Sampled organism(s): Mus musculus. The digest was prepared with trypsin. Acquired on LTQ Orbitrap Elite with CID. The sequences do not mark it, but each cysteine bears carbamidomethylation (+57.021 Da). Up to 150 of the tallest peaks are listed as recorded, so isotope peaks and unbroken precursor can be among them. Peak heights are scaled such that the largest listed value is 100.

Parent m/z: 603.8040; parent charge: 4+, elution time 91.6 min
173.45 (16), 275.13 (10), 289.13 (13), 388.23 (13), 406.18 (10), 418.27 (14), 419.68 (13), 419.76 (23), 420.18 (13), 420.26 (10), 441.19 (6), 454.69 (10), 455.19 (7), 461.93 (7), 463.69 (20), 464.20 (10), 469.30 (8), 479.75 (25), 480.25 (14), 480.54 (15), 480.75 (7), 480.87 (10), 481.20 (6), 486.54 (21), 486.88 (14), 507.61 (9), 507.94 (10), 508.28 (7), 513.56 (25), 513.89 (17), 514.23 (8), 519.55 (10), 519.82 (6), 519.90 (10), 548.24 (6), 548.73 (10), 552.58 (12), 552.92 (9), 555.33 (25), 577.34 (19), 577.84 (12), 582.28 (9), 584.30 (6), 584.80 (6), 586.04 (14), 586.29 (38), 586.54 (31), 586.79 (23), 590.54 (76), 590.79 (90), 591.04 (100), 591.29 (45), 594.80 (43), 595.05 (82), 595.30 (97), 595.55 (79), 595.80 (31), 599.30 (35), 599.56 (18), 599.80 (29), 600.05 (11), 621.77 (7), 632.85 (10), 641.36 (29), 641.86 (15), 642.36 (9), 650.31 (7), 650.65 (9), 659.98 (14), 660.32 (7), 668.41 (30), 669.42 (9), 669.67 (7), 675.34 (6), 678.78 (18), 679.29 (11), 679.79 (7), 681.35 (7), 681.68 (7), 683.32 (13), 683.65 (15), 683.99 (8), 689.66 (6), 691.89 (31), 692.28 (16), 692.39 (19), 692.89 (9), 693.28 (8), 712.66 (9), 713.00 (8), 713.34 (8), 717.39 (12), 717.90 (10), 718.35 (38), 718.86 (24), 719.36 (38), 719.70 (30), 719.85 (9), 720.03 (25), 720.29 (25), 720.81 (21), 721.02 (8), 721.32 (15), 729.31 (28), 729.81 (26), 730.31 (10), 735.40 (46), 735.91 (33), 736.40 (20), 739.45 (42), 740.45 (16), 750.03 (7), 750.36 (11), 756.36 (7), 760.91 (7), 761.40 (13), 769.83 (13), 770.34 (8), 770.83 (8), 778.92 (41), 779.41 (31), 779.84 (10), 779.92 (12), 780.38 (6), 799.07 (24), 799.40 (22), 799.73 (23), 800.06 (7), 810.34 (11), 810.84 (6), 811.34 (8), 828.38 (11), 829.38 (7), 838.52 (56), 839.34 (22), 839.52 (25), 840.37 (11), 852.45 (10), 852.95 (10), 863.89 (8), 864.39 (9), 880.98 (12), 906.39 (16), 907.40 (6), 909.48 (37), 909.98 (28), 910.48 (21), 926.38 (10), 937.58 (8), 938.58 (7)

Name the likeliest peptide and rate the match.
{"QQNSHGGFSSTQDTVVALHALSK": "near certain"}

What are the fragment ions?
y4 at 418.27; y5 at 555.33; y6 at 668.41; y7 at 739.45; y8 at 838.52; y8 2+ at 419.76; y9 at 937.58; y9 2+ at 469.30; y10 2+ at 519.82; y11 2+ at 577.34; y12 2+ at 641.36; y13 2+ at 691.89; y14 2+ at 735.40; y15 2+ at 778.92; y16 2+ at 852.45; y17 2+ at 880.98; y18 2+ at 909.48; y20 3+ at 681.35; y21 3+ at 719.36; y12-NH3 2+ at 632.85; b5-H2O 2+ at 289.13; b7-NH3 at 692.28; b8-NH3 at 839.34; b8-H2O 2+ at 419.68; b8-NH3 2+ at 420.18; b9-NH3 at 926.38; b9-NH3 2+ at 463.69; b13-H2O 2+ at 678.78; b14-H2O 2+ at 729.31; b16-H2O 2+ at 828.38; b17-H2O 2+ at 863.89; b17-NH3 2+ at 864.39; p-H2O 4+ at 599.30; p-NH3 4+ at 599.56; y8 2+ M+1 at 420.26; b9-NH3 2+ M+1 at 464.20; y11 2+ M+1 at 577.84; p-NH3 4+ M+1 at 599.80; p-NH3 4+ M+2 at 600.05; y12 2+ M+1 at 641.86; y12 2+ M+2 at 642.36; b13-H2O 2+ M+1 at 679.29; b13-H2O 2+ M+2 at 679.79; y20 3+ M+1 at 681.68; y13 2+ M+1 at 692.39; y13 2+ M+2 at 692.89; b7-NH3 M+1 at 693.28; b14-H2O 2+ M+1 at 729.81; b14-H2O 2+ M+2 at 730.31; y14 2+ M+1 at 735.91; y14 2+ M+2 at 736.40; y7 M+1 at 740.45; y15 2+ M+1 at 779.41; y15 2+ M+2 at 779.92; y8 M+1 at 839.52; y16 2+ M+1 at 852.95; y18 2+ M+1 at 909.98; y18 2+ M+2 at 910.48; y9 M+1 at 938.58

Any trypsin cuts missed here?
Zero.

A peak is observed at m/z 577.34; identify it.
Peak at m/z 577.34, assigned y11 2+: the last 11 residues (DTVVALHALSK), charge 2+.

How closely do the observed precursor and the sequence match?
The error is +1.6 ppm relative to the theoretical m/z of 603.8030.

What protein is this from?
Alpha-2-macroglobulin-P (A2m, Q6GQT1), residues 1241 to 1263.